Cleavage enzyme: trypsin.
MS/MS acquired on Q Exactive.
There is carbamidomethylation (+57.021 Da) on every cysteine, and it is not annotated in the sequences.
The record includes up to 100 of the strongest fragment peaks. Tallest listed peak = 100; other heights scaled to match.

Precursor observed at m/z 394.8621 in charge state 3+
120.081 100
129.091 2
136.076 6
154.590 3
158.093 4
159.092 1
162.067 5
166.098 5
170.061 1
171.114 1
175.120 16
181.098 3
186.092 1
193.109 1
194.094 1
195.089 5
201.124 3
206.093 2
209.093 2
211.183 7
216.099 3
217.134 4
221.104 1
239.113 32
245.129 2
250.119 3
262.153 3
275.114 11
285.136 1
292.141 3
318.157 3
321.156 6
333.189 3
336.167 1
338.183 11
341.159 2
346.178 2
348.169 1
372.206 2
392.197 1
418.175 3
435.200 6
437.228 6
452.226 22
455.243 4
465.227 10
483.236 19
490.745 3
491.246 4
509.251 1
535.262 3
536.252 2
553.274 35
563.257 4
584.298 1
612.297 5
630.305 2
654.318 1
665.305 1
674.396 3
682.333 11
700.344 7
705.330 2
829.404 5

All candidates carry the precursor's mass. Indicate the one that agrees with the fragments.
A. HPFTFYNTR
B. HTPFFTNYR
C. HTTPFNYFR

HTPFFTNYR, option B.

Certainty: high
Fragment matches:
120.081,immonium F
136.076,immonium Y
158.093,y1-NH3
175.120,y1
216.099,int(TN)
217.134,int(PF-CO)
221.104,b2-H2O
239.113,b2
245.129,int(PF)
318.157,b3-H2O
321.156,y2-NH3
336.167,b3
338.183,y2
346.178,int(TPF)
392.197,int(PFF)
435.200,y3-NH3
452.226,y3
455.243,a4
465.227,b4-H2O
483.236,b4
535.262,y4-H2O
536.252,y4-NH3
553.274,y4
612.297,b5-H2O
630.305,b5
682.333,y5-H2O
700.344,y5
829.404,y6-H2O